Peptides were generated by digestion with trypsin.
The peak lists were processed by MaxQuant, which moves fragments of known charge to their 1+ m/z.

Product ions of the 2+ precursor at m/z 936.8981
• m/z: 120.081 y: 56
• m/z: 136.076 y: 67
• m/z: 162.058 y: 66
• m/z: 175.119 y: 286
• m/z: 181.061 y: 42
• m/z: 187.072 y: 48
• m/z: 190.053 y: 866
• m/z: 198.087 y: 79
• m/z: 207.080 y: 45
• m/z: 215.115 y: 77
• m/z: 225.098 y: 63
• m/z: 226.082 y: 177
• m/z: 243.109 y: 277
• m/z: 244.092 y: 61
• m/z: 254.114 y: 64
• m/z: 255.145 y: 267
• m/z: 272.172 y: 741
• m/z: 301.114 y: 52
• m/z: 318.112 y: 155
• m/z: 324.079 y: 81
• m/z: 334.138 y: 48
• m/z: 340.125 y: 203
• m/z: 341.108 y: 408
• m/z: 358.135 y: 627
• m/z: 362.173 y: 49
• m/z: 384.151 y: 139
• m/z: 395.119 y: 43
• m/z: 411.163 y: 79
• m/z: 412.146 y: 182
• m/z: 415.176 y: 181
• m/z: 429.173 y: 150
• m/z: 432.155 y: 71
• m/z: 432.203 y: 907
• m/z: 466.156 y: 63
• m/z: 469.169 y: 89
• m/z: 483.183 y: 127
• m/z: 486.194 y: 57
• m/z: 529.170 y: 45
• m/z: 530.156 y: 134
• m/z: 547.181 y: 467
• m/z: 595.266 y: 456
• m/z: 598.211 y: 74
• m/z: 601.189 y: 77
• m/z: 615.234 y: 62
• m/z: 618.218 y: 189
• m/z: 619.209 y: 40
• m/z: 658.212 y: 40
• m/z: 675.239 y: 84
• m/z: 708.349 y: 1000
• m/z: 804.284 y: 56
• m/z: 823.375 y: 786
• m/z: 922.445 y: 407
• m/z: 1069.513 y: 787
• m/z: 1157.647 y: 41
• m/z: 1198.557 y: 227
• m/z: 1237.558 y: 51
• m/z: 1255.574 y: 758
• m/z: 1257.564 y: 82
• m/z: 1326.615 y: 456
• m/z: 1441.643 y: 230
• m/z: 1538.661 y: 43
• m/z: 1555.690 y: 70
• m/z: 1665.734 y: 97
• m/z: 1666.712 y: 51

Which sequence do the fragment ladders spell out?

In neutral form, the 2+ precursor at m/z 936.8981 has a mass of 1871.782 Da.

Take water plus a proton (19.018) as the start and read the y series from the C-terminus:
y1 175.119: +156.101 = R
y2 272.172: +97.053 = P
y3 432.203: +160.031 = C(+57.02)
y4 595.266: +163.063 = Y
y5 708.349: +113.083 = L/I
y6 823.375: +115.026 = D
y7 922.445: +99.070 = V
y8 1069.513: +147.068 = F
y9 1198.557: +129.044 = E
y10 1255.574: +57.017 = G
y11 1326.615: +71.041 = A
y12 1441.643: +115.028 = D
y13 1555.690: +114.047 = N
Step from the final y ion to the whole peptide (MH+): 317.10 = residues left unassigned

From a start of one proton (1.007), the b ions read from the N-terminal end:
b1 190.053: +189.046 = M(+15.99) with the terminal +42.01
b2 318.112: +128.059 = Q
b3 432.155: +114.043 = N
b4 547.181: +115.026 = D
b5 618.218: +71.037 = A
b6 675.239: +57.021 = G
b7 804.284: +129.045 = E

Record: peptide (+42.01)-M(+15.99)QNDAGEFVDLYC(+57.02)PR, matched; mass 1871.782 Da, calculated. The steps do not tell L from I, so the letters chosen there are not shown by the ladders.

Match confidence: near certain, 99%
Marked peaks:
imm. F 120.08
imm. Y 136.08
a_1 162.06
y_1 175.12
int(DA) 187.07
b_1 190.05
int(QN-CO) 215.12
int(QN) 243.11
int(DAG) 244.09
b_2-CH4SO 254.11
y_2-NH3 255.15
y_2 272.17
int(NDA) 301.11
b_2 318.11
int(GEF) 334.14
int(QND) 358.14
int(FVD) 362.17
y_3-NH3 415.18
int(QNDA) 429.17
b_3 432.16
y_3 432.20
b_4-CH4SO 483.18
b_4-H2O 529.17
b_4-NH3 530.16
b_4 547.18
y_4 595.27
b_5-NH3 601.19
b_5 618.22
b_6-NH3 658.21
b_6 675.24
y_5 708.35
b_7 804.28
y_6 823.38
y_7 922.45
y_8 1069.51
y_9 1198.56
y_10-H2O 1237.56
y_10 1255.57
y_11 1326.62
y_12 1441.64
y_13-NH3 1538.66
y_13 1555.69
y_14-H2O 1665.73
y_14-NH3 1666.71